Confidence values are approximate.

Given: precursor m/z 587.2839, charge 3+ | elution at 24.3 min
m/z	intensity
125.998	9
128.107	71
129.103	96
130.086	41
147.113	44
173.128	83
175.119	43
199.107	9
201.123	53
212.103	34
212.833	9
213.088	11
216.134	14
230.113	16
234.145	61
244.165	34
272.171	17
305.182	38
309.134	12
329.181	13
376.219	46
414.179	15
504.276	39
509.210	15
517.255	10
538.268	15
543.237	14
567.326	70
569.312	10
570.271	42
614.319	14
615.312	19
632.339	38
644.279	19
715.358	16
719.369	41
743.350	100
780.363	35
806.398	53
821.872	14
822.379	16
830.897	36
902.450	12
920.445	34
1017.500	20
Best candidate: VTC(cam)RPEPNSSQQAASK (secure, 99%)
Calculated monoisotopic mass: 1758.8319 Da | Backbone bonds with an ion: 13 of 15 | Measured neutral mass: 1758.830 Da
Fragment assignments: 129.103 y1-H2O, 130.086 y1-NH3, 147.113 y1, 173.128 a2, 201.123 b2, 212.103 internal PN, 216.134 y2-H2O, 230.113 internal AAS, 234.145 y2, 305.182 y3, 376.219 y4, 504.276 y5, 517.255 b4, 543.237 internal C(cam)RPE, 615.312 y6-NH3, 632.339 y6, 715.358 a6, 719.369 y7, 743.350 b6, 780.363 y14^2+, 806.398 y8, 830.897 y15^2+, 920.445 y9, 1017.500 y10

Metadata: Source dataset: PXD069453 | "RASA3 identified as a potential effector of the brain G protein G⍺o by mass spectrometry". The sample comes from Mus musculus. Conditions of this sample: material: whole brain lysate immunoprecipitate; treatment: anti-Gαo IP, GTPγS; dose: 100 µM nucleotide; extract: gel plug in-gel tryptic digest. Digested with trypsin. Spectra were acquired on Q Exactive Plus.